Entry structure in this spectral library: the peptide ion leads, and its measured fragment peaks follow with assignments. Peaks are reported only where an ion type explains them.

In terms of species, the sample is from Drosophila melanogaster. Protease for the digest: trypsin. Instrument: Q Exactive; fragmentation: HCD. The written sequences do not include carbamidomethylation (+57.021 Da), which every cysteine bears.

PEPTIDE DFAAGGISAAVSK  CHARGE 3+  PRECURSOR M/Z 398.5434
115.087 [20] (internal AA-CO)
120.081 [84] (immonium F)
129.066 [12] (internal AG)
129.102 [89] (y1-H2O)
130.086 [34] (y1-NH3)
131.082 [47] (internal SA-CO)
143.081 [18] (internal AA)
143.117 [25] (internal GI-CO)
147.113 [48] (y1)
159.076 [46] (internal SA)
171.113 [11] (internal GI)
186.086 [10] (internal AGG)
216.134 [27] (y2-H2O)
219.113 [16] (internal FA)
230.113 [47] (internal SAA)
234.145 [93] (y2)
235.107 [100] (a2)
257.124 [11] (internal AAGG)
263.102 [28] (b2)
333.213 [24] (y3)
334.140 [9] (b3)
404.246 [30] (y4)
475.286 [11] (y5)
562.316 [27] (y6)
Confidence in the match: 0.99

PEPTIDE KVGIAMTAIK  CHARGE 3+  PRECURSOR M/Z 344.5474
104.053 [16] (immonium M)
129.102 [100] (y1-H2O)
130.086 [32] (y1-NH3)
147.113 [48] (y1)
242.150 [5] (internal GIA)
242.186 [4] (y2-H2O)
260.197 [13] (y2)
285.193 [3] (b3)
331.234 [5] (y3)
370.282 [4] (a4)
398.275 [4] (b4)
432.283 [9] (y4)
441.316 [7] (a5)
469.312 [4] (b5)
Confidence in the match: 0.99

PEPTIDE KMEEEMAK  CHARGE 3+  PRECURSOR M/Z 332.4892
102.055 [20] (immonium E)
104.053 [10] (immonium M)
129.102 [100] (y1-H2O)
130.086 [28] (y1-NH3)
147.113 [40] (y1)
200.139 [4] (y2-H2O)
218.150 [25] (y2)
260.143 [5] (b2)
349.190 [5] (y3)
371.175 [4] (b3-H2O)
Confidence in the match: 0.90

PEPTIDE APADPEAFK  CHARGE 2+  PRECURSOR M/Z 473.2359
102.055 [7] (immonium E)
120.081 [15] (immonium F)
129.102 [100] (y1-H2O)
130.087 [27] (y1-NH3)
141.102 [17] (a2)
147.113 [44] (y1)
169.097 [10] (b2)
222.123 [5] (b3-H2O)
240.134 [20] (b3)
284.124 [11] (internal PAD)
294.181 [9] (y2)
298.139 [14] (internal PEA)
365.219 [6] (y3)
413.170 [4] (internal ADPE)
591.308 [16] (y5)
706.349 [5] (y6)
777.369 [5] (y7)
Confidence in the match: 0.99

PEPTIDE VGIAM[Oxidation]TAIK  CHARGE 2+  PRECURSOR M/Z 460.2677
129.102 [100] (a2)
130.086 [63] (y1-NH3)
147.113 [95] (y1)
157.098 [60] (b2)
242.149 [26] (internal GIA)
242.184 [14] (a3)
260.197 [63] (y2)
286.175 [10] (internal TAI)
302.115 [35] (internal AM[Oxidation]T-H2O)
320.127 [26] (internal AM[Oxidation]T)
331.235 [35] (y3)
341.219 [12] (b4)
391.166 [31] (internal AM[Oxidation]TA)
432.283 [49] (y4)
515.318 [26] (y5-CH4SO)
579.314 [22] (y5)
586.354 [99] (y6-CH4SO)
650.355 [75] (y6)
699.439 [25] (y7-CH4SO)
756.462 [78] (y8-CH4SO)
763.435 [12] (y7)
820.455 [25] (y8)
821.459 [27] (y8 M+1)
Confidence in the match: 0.99

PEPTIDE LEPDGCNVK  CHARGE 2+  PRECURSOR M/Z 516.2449
102.055 [22] (immonium E)
129.102 [28] (y1-H2O)
130.086 [15] (y1-NH3)
133.043 [8] (immonium C(cam))
147.113 [31] (y1)
215.139 [100] (a2)
243.133 [19] (b2)
246.181 [11] (y2)
270.108 [9] (internal PDG)
332.102 [12] (internal GCN)
333.087 [8] (internal DGC)
343.196 [7] (y3-NH3)
360.223 [15] (y3)
395.180 [17] (y7²⁺)
430.139 [11] (internal PDGC)
431.168 [6] (internal GCNV)
447.129 [9] (internal DGCN)
520.254 [6] (y4)
544.181 [19] (internal PDGCN)
577.276 [43] (y5)
643.253 [15] (internal PDGCNV)
692.303 [57] (y6)
789.354 [32] (y7)
Confidence in the match: 0.99